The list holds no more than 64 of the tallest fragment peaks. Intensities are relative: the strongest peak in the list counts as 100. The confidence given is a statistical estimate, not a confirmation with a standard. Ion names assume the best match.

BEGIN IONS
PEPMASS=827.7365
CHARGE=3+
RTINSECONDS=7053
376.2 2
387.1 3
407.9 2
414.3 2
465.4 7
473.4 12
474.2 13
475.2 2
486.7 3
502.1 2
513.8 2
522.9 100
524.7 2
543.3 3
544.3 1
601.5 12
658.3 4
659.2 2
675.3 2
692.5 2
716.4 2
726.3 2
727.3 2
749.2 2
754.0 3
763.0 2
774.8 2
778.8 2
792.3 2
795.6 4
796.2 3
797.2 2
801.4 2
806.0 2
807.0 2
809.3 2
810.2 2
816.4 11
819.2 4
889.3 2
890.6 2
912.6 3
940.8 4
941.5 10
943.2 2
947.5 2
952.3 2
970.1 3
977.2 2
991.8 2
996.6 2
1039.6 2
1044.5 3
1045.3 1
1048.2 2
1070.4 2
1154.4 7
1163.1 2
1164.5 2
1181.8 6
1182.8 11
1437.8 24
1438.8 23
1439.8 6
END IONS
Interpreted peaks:
y3+ +PDR	387.1
y5+ +TL	601.5
y11+	1437.8
y15++	970.1
b3+ +[+229.1629]-IAE	543.3
b4+ +D	658.3
b6++ +RD	465.4
b7+ +N[+0.9840]	1044.5
b7++	522.9
b10++ +WIY	754.0
b13++ +C[+57.0215]VD	940.8
b15++ +TL	1048.2
b3+ isotope	544.3
b4+ isotope	659.2
b7+ isotope	1045.3
y11+ isotope	1438.8
Top candidate: [+229.1629]-IAEDRDN[+0.9840]WIYC[+57.0215]VDTLPDR (0.99)
Theoretical neutral mass: 2480.1845 Da; Error: +1.3 ppm; Matched intensity: 55%; Backbone bonds with an ion: 7 of 17; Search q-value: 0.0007; Protein's organism: Paratrimastix pyriformis; Neutral mass: 2480.188 Da; Order not fixed by the main ion series: I1-E3, R5-D6, W8-Y10, C11-D13, T14-L15, P16-R18

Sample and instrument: The sample was obtained from Paratrimastix pyriformis. Conditions of this sample: material: cells; tmt channels: differential centrifugation subcellular fractions (LOPIT). The sample was digested using trypsin. Instrument: Orbitrap Fusion (fragmentation by CID). Fragment m/z values are accurate only to about 0.5.